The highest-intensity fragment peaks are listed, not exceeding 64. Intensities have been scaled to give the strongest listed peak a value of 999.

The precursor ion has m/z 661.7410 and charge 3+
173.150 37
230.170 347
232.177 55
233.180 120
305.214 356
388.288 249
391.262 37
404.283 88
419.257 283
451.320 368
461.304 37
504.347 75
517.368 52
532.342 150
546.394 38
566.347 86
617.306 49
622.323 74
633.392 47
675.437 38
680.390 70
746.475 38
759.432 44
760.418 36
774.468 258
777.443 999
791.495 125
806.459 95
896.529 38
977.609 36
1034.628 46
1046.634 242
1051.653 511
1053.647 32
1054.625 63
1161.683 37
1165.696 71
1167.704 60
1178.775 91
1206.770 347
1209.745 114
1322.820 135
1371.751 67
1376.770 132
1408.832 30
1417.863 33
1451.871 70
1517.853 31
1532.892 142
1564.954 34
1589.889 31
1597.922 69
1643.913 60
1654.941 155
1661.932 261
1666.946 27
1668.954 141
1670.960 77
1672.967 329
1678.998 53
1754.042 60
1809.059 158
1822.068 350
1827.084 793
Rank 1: [+304.2071]-NIELK[+304.2071]PNDK[+304.2071]
P(correct): 99%
Modified residues: a TMTpro tag on the N-terminus, a TMTpro tag on K5 and a TMTpro tag on K9
Chemical formula: C70[13C]21H154N16[15N]6O25
Calculated monoisotopic mass: 1982.1982 Da
Precursor mass error: +1.5 ppm
Intensity explained: 42%
Species: Python bivittatus
Observed mass: 1982.201 Da
Identified fragments: cleaved tag 305.214, a1 391.262, b1 419.257, y1 451.320, a2 504.347, b2 532.342, y2 566.347, a3 633.392, internal ELK[+304.2071] 675.437, y3 680.390, a4 746.475, y4-H2O 759.432, y4-NH3 760.418, b4 774.468, y4 777.443, a5 1178.775, b5 1206.770, y5 1209.745, y6 1322.820, b7 1417.863, y7 1451.871, b8 1532.892, y8 1564.954

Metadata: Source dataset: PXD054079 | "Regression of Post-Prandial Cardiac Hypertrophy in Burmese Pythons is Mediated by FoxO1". Sample: Python bivittatus. The sample: material: heart ventricle tissue; mixed: pooled feeding timepoints (TMT multiplex). Proteins were proteolysed with trypsin. The instrument used was Q Exactive HF-X. Processing: isotope clusters collapsed and converted to charge 1; other peaks left as measured.